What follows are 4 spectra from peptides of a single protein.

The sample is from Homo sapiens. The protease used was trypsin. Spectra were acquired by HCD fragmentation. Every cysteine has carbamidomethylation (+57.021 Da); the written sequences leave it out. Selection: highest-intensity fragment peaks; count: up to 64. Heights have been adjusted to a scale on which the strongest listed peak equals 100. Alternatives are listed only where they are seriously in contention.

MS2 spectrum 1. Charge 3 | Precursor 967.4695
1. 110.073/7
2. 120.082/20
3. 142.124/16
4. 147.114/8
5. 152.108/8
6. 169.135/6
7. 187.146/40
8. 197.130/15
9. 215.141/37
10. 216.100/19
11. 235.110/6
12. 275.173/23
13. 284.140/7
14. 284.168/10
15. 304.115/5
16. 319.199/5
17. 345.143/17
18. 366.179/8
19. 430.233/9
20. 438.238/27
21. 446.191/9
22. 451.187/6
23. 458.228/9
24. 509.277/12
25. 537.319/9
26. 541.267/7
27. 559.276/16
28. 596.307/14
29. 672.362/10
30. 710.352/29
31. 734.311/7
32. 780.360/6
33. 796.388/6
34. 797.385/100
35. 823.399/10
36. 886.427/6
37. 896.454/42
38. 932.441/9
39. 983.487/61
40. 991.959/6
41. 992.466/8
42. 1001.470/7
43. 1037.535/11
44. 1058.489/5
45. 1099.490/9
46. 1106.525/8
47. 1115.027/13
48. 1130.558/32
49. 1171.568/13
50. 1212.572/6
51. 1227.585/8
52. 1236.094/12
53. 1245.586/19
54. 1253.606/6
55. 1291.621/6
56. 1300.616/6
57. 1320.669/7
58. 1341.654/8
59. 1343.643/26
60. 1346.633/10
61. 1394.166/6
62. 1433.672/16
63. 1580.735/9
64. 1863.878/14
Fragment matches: 147.114 y1 | 275.173 y3 | 438.238 y4 | 509.277 y5 | 596.307 y6 | 710.352 y7 | 797.385 y8 | 896.454 y9 | 983.487 y10 | 1130.558 y11 | 1245.586 y12 | 1346.633 y13 | 1433.672 y14 | 1580.735 y15 | 1863.878 y17 | 932.441 y17^2+ | 1058.489 y19^2+ | 1115.027 y20^2+ | 1171.568 y21^2+ | 1236.094 y22^2+ | 1343.643 y24^2+ | 1394.166 y25^2+ | 215.141 b2 | 430.233 b4 | 559.276 b5 | 672.362 b6 | 1037.535 b9 | 1320.669 b11 | 780.360 y8-17 | 1227.585 y12-18 | 991.959 y18-18^2+ | 197.130 b2-18 | 541.267 b5-18 | 187.146 a2 | 216.100 int. SQ | 235.110 int. FS | 284.140 int. PW | 304.115 int. STD | 345.143 int. SQE | 366.179 int. LDH | 446.191 int. TSQE | 451.187 int. FSTD | 458.228 int. SQEI | 110.073 H immonium | 120.082 F immonium | 992.466 y18-18^2+ isotope
Peptide matches:
  LTSQEILDHPWFSTDFSVSNSAYGAK	99%

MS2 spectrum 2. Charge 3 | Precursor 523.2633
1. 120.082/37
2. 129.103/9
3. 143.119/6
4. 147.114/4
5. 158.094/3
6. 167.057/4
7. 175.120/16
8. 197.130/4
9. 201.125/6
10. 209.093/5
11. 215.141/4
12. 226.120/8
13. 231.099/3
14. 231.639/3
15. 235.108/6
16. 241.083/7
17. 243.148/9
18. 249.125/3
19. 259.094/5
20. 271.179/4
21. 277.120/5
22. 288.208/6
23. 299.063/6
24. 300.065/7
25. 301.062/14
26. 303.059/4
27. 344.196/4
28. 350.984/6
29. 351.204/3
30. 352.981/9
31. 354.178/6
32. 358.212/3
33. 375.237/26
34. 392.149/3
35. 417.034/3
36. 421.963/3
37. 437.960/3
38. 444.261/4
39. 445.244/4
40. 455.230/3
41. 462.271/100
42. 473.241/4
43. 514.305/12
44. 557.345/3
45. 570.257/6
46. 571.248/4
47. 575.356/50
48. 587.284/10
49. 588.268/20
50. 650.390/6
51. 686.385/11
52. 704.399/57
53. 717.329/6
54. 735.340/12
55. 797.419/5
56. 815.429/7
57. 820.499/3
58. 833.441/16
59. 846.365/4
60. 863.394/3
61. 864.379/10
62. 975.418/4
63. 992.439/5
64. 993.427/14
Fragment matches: 175.120 y1 | 288.208 y2 | 375.237 y3 | 462.271 y4 | 231.639 y4^2+ | 575.356 y5 | 704.399 y6 | 833.441 y7 | 243.148 b2 | 344.196 b3 | 473.241 b4 | 588.268 b5 | 735.340 b6 | 864.379 b7 | 993.427 b8 | 158.094 y1-17 | 271.179 y2-17 | 358.212 y3-17 | 444.261 y4-18 | 445.244 y4-17 | 557.345 y5-18 | 686.385 y6-18 | 815.429 y7-18 | 226.120 b2-17 | 455.230 b4-18 | 570.257 b5-18 | 717.329 b6-18 | 846.365 b7-18 | 975.418 b8-18 | 201.125 int. LS | 231.099 int. TQ(deam) | 241.083 int. EE-18 | 249.125 int. FE-28 | 259.094 int. EE | 277.120 int. FE | 392.149 int. Q(deam)DF | 120.082 F immonium
Peptide matches:
  NKTQ(deam)DFEELSSIR	95%

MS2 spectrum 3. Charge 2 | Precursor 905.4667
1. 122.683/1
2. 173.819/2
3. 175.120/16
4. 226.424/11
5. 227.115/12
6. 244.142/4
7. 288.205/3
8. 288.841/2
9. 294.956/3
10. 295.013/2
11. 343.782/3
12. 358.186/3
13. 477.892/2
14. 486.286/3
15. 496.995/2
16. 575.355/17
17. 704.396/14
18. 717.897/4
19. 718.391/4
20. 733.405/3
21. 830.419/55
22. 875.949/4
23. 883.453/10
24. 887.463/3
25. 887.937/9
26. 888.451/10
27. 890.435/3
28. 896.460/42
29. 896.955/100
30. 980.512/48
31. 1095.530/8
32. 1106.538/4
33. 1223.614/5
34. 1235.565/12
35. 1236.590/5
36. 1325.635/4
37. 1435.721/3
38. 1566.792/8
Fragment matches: 175.120 y1 | 288.205 y2 | 575.355 y5 | 704.396 y6 | 980.512 y8 | 1095.530 y9 | 1223.614 y10 | 1566.792 y13 | 244.142 b2 | 358.186 b3 | 486.286 b4 | 830.419 b7 | 1106.538 b9 | 1235.565 b10 | 1435.721 y12-17 | 227.115 b2-17 | 896.460 parent-18^2+ | 896.955 parent-17^2+
Peptide matches:
  SRNKTQDFEELSSIR	99%

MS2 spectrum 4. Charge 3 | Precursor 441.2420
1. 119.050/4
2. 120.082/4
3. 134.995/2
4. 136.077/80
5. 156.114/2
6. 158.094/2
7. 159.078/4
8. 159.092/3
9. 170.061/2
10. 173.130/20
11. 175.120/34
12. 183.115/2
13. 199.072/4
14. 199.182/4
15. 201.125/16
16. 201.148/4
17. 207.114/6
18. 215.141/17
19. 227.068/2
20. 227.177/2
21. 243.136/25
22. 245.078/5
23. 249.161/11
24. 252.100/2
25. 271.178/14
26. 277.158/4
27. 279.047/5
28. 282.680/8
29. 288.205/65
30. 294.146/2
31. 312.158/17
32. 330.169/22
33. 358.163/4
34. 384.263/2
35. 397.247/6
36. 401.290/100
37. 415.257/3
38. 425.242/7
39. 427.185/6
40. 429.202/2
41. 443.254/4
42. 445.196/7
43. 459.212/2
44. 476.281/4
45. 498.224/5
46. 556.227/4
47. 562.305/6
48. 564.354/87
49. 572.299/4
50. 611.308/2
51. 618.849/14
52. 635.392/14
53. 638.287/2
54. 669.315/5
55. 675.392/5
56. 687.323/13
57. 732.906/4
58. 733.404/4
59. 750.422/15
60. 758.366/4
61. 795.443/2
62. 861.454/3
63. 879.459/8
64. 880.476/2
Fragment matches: 175.120 y1 | 288.205 y2 | 401.290 y3 | 201.148 y3^2+ | 564.354 y4 | 282.680 y4^2+ | 635.392 y5 | 750.422 y6 | 879.459 y7 | 243.136 b2 | 330.169 b3 | 443.254 b4 | 572.299 b5 | 687.323 b6 | 758.366 b7 | 158.094 y1-17 | 271.178 y2-17 | 384.263 y3-17 | 861.454 y7-18 | 312.158 b3-18 | 425.242 b4-18 | 669.315 b6-18 | 215.141 a2 | 415.257 a4 | 173.130 int. SL-28 | 183.115 int. SL-18 | 199.182 int. IL-28 | 201.125 int. SL | 227.068 int. ED-18 | 227.177 int. IL | 245.078 int. ED | 249.161 int. YI-28 | 277.158 int. YI | 358.163 int. LED | 429.202 int. LEDA | 445.196 int. SLED | 459.212 int. ESLE | 136.077 Y immonium
Peptide matches:
  LESLEDAYILR	99%

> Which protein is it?
Tribbles homolog 2 (TRIB2, Q92519).

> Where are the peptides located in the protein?
SRNKTQDFEELSSIR (17-31), NKTQDFEELSSIR (19-31), LESLEDAYILR (193-203), LTSQEILDHPWFSTDFSVSNSAYGAK (297-322).

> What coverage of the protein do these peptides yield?
In residues: 52 of 343, or 15%.